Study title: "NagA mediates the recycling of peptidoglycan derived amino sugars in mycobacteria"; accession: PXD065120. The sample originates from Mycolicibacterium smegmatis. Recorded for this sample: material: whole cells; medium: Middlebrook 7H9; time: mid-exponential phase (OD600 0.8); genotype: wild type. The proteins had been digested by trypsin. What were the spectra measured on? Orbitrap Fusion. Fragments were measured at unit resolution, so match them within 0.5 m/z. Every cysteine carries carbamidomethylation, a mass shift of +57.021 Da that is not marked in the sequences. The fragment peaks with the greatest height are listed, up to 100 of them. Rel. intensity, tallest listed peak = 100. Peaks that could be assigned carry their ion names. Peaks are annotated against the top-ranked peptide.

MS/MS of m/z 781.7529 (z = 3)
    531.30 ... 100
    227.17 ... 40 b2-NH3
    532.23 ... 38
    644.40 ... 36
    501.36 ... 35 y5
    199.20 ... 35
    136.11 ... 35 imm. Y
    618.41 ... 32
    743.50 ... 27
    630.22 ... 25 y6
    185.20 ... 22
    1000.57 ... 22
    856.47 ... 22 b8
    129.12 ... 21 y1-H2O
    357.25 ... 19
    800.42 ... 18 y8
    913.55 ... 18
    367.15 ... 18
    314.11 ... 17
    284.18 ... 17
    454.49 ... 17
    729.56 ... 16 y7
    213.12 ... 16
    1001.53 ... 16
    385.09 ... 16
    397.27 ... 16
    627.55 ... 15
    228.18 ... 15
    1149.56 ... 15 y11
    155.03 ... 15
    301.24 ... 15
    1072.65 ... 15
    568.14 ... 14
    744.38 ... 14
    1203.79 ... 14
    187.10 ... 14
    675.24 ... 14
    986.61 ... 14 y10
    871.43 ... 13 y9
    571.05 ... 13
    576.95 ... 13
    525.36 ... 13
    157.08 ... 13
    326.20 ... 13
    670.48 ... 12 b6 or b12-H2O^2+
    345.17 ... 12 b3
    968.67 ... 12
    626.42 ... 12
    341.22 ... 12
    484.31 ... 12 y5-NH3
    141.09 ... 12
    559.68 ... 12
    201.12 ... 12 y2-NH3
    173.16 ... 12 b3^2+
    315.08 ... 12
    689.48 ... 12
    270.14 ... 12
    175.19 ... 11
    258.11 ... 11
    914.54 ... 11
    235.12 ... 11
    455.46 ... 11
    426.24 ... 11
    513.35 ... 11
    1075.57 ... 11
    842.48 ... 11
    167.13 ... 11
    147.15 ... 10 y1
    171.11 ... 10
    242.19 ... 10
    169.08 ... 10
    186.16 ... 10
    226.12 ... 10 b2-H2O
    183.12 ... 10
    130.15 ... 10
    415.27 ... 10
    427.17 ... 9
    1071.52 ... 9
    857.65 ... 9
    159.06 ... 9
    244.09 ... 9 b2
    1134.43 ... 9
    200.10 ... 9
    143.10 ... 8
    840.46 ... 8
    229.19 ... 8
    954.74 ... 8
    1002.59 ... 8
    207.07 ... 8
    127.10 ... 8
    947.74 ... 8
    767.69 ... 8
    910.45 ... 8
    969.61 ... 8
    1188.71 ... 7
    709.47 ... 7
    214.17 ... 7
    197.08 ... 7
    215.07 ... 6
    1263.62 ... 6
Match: DKTLLVEGPIQYDAAVEPSVAK
Conf.: firm, 99%
Modified residues: none; Molecular formula: C105H171N25O35; Calculated monoisotopic mass: 2342.2369 Da; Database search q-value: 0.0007; Protein's organism: Mycolicibacterium smegmatis; Observed mass: 2342.237 Da; Order not fixed by the main ion series: D1-K2, L4-G8, P9-Q11, P18-A21